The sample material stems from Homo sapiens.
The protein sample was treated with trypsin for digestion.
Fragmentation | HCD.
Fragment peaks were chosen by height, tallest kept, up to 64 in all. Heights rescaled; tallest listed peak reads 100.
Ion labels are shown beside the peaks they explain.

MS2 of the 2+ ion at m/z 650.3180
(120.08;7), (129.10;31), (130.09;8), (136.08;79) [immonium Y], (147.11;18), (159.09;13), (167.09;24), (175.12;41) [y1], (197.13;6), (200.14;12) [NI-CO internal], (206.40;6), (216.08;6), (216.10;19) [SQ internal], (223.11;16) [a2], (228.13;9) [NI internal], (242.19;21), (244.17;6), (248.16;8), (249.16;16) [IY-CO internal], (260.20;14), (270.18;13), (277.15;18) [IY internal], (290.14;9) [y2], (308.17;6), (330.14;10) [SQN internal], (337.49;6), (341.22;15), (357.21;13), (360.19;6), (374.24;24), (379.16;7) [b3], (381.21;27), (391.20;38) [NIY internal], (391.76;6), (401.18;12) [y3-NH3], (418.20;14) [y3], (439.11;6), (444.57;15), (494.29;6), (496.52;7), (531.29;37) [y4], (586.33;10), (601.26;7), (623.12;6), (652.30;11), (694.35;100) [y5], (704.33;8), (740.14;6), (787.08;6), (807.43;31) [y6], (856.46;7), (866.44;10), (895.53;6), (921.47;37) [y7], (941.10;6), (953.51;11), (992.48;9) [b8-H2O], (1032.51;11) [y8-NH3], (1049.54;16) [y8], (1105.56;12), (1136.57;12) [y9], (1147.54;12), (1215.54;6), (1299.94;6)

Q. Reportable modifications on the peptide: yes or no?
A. Yes. Reportable: deamidation on N9.

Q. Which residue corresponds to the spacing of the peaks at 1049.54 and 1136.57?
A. Observed difference: 87.03. Matching residue: serine (S). Residue mass: 87.03.

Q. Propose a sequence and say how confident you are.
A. YSQNIYIQN(deam)R (99%)